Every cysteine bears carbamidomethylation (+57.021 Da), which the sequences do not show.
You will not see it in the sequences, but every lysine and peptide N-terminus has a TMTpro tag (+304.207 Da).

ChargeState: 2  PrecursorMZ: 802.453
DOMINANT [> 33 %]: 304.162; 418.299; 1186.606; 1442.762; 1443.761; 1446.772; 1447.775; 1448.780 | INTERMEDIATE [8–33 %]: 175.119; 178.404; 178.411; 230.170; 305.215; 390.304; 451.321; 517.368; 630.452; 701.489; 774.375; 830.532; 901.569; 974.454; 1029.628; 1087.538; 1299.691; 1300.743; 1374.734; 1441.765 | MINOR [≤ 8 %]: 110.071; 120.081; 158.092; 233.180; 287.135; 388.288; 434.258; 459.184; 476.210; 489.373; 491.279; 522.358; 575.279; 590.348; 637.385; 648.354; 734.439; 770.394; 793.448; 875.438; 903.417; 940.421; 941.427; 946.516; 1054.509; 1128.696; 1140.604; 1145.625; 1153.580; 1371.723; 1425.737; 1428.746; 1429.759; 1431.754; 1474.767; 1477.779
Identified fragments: y1 +R 175.119; y2 +E 304.162; y4 +GD 476.210; y5 +V 575.279; y7 +AQ 774.375; y8 +E 903.417; y9 +A 974.454; y10 +L 1087.538; y11 +V 1186.606; b1 +L 418.299; b2 +V 517.368; b3 +L 630.452; b4 +A 701.489; b5 +E 830.532; b6 +A 901.569; b7 +Q 1029.628; b8 +V 1128.696; b10 +GD 1300.743; y1-NH3 158.092; y2-NH3 287.135; y4-NH3 459.184; a1 390.304; a2 489.373; prec-H2O^2+ 793.448; cleaved tag 305.215
Likeliest peptide: LVLAEAQVGDER
Estimated probability: 99%
Formula: C63[13C]7H119N17[15N]2O23
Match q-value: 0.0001
Organism: Homo sapiens
Precursor neutral mass: 1602.891 Da

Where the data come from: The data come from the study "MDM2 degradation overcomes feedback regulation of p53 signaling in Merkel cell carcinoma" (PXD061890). The sample material stems from Homo sapiens. Digested with trypsin. Which instrument and fragmentation? Orbitrap Fusion Lumos and HCD.